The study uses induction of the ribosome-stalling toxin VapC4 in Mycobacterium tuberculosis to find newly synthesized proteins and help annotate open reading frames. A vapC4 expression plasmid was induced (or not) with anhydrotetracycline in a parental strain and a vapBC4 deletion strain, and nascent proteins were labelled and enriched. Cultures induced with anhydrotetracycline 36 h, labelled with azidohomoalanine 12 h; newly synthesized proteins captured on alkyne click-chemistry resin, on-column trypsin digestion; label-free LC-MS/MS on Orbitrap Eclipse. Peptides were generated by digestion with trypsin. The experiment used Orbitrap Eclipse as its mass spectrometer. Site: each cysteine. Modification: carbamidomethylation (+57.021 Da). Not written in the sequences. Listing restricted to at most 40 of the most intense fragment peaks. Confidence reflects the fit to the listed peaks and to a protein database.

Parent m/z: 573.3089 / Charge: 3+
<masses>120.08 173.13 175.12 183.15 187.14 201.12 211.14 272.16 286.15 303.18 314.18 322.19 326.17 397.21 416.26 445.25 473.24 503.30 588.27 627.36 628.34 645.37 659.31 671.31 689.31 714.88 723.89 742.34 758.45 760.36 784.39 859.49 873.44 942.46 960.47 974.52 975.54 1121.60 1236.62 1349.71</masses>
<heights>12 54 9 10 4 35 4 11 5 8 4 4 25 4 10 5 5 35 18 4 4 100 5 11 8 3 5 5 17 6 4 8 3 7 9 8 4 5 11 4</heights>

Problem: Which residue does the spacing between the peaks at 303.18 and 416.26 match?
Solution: With a residue mass of 113.08, leucine or isoleucine (L/I) matches the gap of 113.08.

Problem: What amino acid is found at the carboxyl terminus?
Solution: R, arginine.

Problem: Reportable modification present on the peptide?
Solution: No, there is none to report.

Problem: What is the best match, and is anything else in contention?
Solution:
* SLAPLDFDTIAASIQR 99%

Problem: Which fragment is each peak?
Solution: [(175.12, "y1"), (303.18, "y2"), (416.26, "y3"), (503.30, "y4"), (645.37, "y6"), (758.45, "y7"), (859.49, "y8"), (974.52, "y9"), (1121.60, "y10"), (1236.62, "y11"), (1349.71, "y12"), (723.89, "y13^2+"), (201.12, "b2"), (272.16, "b3"), (960.47, "b9"), (286.15, "y2-NH3"), (627.36, "y6-H2O"), (628.34, "y6-NH3"), (314.18, "y6-H2O^2+"), (714.88, "y13-H2O^2+"), (942.46, "b9-H2O"), (173.13, "a2"), (183.15, "PL-CO internal"), (211.14, "PL internal"), (326.17, "PLD internal"), (397.21, "APLD internal"), (473.24, "PLDF internal"), (588.27, "PLDFD internal"), (689.31, "PLDFDT internal"), (120.08, "immonium F")]

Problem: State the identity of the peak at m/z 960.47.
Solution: The signal at m/z 960.47 corresponds to b9, namely the first 9 residues (SLAPLDFDT), charge 1+.

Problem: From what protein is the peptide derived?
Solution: 3-methyl-2-oxobutanoate dehydrogenase subunit beta (bkdB, P9WIS1), residues 260 to 275.

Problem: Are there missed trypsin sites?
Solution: It has none.